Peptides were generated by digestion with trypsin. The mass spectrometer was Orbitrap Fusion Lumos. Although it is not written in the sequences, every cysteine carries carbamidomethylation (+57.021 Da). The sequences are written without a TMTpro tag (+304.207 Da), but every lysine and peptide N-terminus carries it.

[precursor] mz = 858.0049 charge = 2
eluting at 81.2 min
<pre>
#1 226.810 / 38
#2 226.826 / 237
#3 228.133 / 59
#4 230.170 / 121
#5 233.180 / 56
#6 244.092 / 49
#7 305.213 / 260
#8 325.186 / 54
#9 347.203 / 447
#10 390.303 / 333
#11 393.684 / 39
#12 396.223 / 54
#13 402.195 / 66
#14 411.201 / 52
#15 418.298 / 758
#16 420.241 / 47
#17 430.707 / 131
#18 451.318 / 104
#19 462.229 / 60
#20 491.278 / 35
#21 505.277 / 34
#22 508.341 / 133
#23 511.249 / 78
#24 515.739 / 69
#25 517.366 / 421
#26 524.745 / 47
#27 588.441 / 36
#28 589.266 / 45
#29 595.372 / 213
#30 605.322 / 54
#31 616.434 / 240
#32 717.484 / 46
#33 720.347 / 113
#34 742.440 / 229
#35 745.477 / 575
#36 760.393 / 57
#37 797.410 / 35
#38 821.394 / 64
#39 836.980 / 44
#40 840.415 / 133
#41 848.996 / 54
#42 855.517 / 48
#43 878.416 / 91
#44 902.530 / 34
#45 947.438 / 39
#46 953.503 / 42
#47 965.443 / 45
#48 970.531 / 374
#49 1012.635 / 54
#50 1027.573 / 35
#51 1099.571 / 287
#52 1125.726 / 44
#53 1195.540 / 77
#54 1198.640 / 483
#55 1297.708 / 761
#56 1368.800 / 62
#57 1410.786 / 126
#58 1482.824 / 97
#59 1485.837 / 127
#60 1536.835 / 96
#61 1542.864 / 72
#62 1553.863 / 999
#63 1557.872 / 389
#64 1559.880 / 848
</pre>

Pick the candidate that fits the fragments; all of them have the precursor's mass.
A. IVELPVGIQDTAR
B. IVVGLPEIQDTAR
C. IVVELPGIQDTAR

Answer: C (IVVELPGIQDTAR). How many b and y ions does each candidate match? 10 for A, 11 for B and 14 for C.

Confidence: very high
What each peak is:
- y3 +TAR, 347.203
- y4 +D, 462.229
- y7 +GIQ, 760.393
- y9 +LP, 970.531
- y10 +E, 1099.571
- y11 +V, 1198.640
- y12 +V, 1297.708
- b1 +I, 418.298
- b2 +V, 517.366
- b3 +V, 616.434
- b4 +E, 745.477
- b7 +LPG, 1012.635
- b8 +I, 1125.726
- b10 +QD, 1368.800
- y8-NH3, 840.415
- y9-NH3, 953.503
- a1, 390.303
- a3, 588.441
- a4, 717.484
- p-H2O++, 848.996
- internal QD, 244.092
- internal PGIQ, 396.223
- internal PGIQD, 511.249
- intact tag, 305.213